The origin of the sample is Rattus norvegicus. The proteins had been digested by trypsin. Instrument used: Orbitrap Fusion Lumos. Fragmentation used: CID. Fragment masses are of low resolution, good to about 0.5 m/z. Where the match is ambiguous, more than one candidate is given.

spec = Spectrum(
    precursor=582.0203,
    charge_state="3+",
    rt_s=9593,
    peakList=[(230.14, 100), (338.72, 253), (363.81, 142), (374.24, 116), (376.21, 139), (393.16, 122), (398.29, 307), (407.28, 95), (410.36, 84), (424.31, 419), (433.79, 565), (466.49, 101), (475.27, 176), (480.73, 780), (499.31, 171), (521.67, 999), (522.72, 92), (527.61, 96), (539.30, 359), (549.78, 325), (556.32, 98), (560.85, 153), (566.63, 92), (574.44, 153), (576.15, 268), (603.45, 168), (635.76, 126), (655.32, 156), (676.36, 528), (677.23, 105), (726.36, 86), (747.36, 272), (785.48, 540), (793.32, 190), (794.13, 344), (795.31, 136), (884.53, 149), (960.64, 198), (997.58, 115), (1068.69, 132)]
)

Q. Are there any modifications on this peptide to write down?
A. Yes. On the peptide: a TMT 6/10/11-plex tag on the N-terminus and a TMT 6/10/11-plex tag on K12.

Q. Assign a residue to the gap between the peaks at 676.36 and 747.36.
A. The interval measures 71.00 and matches alanine (A), residue mass 71.04.

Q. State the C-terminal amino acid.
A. Tyrosine, written Y.

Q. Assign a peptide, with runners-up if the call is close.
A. [+229.1629]-VVAGVASALAHK[+229.1629]Y
Match probability: 99%
Competing matches: none in contention

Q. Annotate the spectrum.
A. y2 539.30 | y3 676.36 | y3++ 338.72 | y4 747.36 | y4++ 374.24 | y6++ 466.49 | b4 556.32 | b5 655.32 | b6 726.36 | b6++ 363.81 | b7++ 407.28 | b8 884.53 | b9 997.58 | b10 1068.69 | b11++ 603.45 | b12+++ 521.67 | b7-H2O++ 398.29 | b8-H2O++ 433.79 | b3 or b9++ 499.31 | parent-H2O+++ 576.15 | y3 iso1 677.23